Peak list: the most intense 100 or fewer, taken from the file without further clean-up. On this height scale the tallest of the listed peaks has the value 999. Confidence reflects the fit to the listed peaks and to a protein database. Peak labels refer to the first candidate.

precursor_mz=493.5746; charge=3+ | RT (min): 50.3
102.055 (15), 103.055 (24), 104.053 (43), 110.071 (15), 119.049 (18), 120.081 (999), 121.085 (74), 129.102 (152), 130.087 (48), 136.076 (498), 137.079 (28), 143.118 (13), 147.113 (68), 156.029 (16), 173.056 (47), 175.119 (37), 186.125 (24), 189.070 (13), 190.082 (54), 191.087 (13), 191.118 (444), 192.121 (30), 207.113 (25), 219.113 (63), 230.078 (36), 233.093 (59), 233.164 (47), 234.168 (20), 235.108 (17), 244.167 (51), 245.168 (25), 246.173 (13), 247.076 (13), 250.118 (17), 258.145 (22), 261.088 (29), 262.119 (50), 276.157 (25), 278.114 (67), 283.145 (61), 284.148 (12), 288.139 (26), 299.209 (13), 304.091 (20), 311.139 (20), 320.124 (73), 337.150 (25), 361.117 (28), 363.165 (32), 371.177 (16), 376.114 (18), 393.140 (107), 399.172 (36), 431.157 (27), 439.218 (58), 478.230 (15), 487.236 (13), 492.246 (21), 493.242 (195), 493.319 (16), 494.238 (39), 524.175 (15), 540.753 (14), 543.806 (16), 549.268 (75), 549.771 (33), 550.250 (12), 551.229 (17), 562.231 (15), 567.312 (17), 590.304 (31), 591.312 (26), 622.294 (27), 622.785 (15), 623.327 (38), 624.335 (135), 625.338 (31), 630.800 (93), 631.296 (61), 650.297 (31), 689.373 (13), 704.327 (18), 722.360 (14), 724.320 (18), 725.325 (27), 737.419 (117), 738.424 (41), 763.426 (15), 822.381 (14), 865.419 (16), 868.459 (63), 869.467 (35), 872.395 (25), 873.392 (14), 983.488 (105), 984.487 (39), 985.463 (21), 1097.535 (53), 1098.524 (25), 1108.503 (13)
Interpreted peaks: immonium E (102.055), immonium M (104.053), immonium F (120.081), immonium F isotope (121.085), y1-H2O (129.102), y1-NH3 (130.087), immonium Y (136.076), immonium Y isotope (137.079), y1 (147.113), int(GK) (186.125), a2 (191.118), a2 isotope (192.121), b2 (219.113), int(ND) (230.078), int(DM) (247.076), int(YN-CO) (250.118), y2-H2O (258.145), y2 (276.157), int(YN) (278.114), int(FY-CO) (283.145), int(FY-CO) isotope (284.148), int(LGK) (299.209), int(FY) (311.139), int(NDM) (361.117), int(YND) (393.140), y3 (439.218), int(GKYE) (478.230), y9-NH3²⁺ (540.753), y9²⁺ (549.268), y9²⁺ isotope (549.771), y4 (567.312), y5 (624.335), y5 isotope (625.338), y10²⁺ (630.800), y6 (737.419), y6 isotope (738.424), y7 (868.459), y7 isotope (869.467), y8 (983.488), y8 isotope (984.487), y9 (1097.535)
Potential peptides:
* AFYNDMLGKYEK, 90%
Calculated monoisotopic mass: 1477.6912 Da
Cleavages seen: 10 of 11
Neutral mass: 1477.702 Da
Residues the ladder does not order: A1-F2

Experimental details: The sample is from Maribacter sp. MAR_2009_72. Conditions of this sample: strain: MAR_2009_72 (DSM 29384); material: cells; medium: HaHa_100V with 0.3 g/L casamino acids; treatment: galactose; dose: 2 g/L; time: harvest at OD600 0.25. Enzyme: trypsin. MS2 spectra: HCD, acquired on Q Exactive HF.